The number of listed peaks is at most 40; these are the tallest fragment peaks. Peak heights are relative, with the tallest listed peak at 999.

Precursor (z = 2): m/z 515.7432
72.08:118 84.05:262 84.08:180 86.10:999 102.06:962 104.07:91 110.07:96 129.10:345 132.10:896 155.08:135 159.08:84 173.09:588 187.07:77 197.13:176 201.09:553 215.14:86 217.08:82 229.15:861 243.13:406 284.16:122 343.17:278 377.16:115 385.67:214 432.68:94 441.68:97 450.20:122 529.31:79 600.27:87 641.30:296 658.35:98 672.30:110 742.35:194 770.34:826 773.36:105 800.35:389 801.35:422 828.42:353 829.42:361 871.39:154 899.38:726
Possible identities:
1) GERPSNEEI - confident, 99%
PTMs: none
Bonds covered: 5 of 8
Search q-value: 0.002
Protein match: Mitochondrial proton/calcium exchanger protein (LETM1, O95202)
Organism: Homo sapiens
Fragment annotation: 84.05 Imm-E-H2O | 86.10 Imm-L/I | 102.06 Imm-E | 132.10 y1 | 159.08 a2 | 187.07 b2 | 243.13 y2-H2O | 343.17 b3 | 377.16 b7-NH3^2+ | 385.67 b7^2+ | 441.68 b8-NH3^2+ | 450.20 b8^2+ | 641.30 b6 | 742.35 a7 | 770.34 b7 | 871.39 a8 | 899.38 b8

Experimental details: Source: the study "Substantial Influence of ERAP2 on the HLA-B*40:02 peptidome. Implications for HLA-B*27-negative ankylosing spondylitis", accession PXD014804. Sample from Homo sapiens. These peptides were analyzed without prior protease digestion. MS instrument: Q Exactive | fragmentation: HCD.